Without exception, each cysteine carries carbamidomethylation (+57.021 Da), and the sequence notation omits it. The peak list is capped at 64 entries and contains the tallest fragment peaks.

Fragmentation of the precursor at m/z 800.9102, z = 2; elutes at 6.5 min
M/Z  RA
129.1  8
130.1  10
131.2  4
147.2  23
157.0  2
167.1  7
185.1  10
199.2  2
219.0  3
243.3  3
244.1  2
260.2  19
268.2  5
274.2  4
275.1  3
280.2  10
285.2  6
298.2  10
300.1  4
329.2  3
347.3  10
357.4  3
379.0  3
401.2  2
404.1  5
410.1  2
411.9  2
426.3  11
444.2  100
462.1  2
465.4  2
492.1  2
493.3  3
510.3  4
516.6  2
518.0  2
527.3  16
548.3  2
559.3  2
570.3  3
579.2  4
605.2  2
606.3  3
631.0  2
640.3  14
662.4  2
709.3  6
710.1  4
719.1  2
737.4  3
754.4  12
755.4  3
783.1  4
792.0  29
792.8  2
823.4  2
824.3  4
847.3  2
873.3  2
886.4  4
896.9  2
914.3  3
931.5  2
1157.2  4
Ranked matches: {"QRLEINCQDPSIK": "near certain, 98%"}
PTMs: only the fixed ones
Elemental formula: C66H113N21O23S
Calculated mass: 1599.8039 Da
Mass error: +1.2 ppm
Intensity explained: 65%
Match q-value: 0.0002
Precursor neutral mass: 1599.806 Da
Order not shown by the fragments: Q1-R2, L3-E4
Labelled peaks: 444.2 y4 | 792.0 prec-H2O++ | 147.2 y1 | 260.2 y2 | 527.3 b4 | 640.3 b5 | 754.4 b6 | 426.3 y4-H2O | 130.1 y1-NH3 | 347.3 y3 | 129.1 y1-H2O | 285.2 b2 | 268.2 b2-NH3 | 510.3 b4-NH3 | 329.2 y3-H2O | 914.3 b7 | 755.4 b6 M+1 | 737.4 b6-NH3 | 559.3 y5 | 847.3 y7

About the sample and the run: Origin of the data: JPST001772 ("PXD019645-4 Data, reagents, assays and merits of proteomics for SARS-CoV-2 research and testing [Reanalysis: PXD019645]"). Cell lysates digested, fractionated, analysed by LC-MS/MS on an Orbitrap Fusion Lumos. Protein digestion was performed with trypsin. Instrument = Orbitrap Fusion Lumos. Low-resolution MS/MS; allow 0.5 m/z on fragment masses.